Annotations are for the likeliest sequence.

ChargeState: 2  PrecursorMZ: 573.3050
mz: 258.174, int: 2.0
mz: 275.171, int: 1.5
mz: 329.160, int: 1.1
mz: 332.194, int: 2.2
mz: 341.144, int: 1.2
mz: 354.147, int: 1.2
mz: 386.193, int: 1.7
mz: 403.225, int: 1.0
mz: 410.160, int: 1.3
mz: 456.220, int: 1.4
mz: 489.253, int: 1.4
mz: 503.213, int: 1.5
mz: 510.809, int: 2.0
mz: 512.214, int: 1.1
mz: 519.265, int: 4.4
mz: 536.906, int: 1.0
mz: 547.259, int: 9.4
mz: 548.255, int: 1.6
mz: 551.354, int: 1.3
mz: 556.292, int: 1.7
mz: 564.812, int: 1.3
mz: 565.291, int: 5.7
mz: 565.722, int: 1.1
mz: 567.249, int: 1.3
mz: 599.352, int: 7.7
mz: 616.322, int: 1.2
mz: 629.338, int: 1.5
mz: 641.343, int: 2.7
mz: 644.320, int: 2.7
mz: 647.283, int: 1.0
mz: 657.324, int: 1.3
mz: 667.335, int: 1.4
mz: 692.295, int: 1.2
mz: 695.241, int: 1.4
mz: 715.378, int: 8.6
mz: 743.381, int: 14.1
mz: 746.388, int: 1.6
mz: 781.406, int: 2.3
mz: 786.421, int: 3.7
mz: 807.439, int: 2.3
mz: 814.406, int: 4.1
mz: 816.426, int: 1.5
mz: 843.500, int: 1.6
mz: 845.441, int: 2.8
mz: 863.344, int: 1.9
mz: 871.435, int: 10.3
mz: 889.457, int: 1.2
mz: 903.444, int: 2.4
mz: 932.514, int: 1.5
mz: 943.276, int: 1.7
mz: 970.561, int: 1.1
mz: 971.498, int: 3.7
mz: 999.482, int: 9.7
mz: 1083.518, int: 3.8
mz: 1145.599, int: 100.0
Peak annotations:
275.17	y2
332.19	y3
403.23	y4
599.35	y6
329.16	b3
547.26	b5
644.32	b6
743.38	b7
814.41	b8
871.44	b9
999.48	b10
519.27	a5
616.32	a6
786.42	a8
971.50	a10
1145.60	p
Peptide: GRDAFPVAGQK, probability 99%
PTMs: none | Formula: C50H80N16O15 | Mass error: -3.0 ppm | Share of listed intensity explained: 70% | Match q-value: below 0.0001 | Source protein: UV excision repair protein RAD23 homolog A (RAD23A, P54725) | Neutral mass: 1144.595 Da

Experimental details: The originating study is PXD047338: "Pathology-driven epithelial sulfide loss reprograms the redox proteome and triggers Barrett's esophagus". Source organism: Homo sapiens. Proteins were cut into peptides with trypsin. The instrument was timsTOF Pro 2.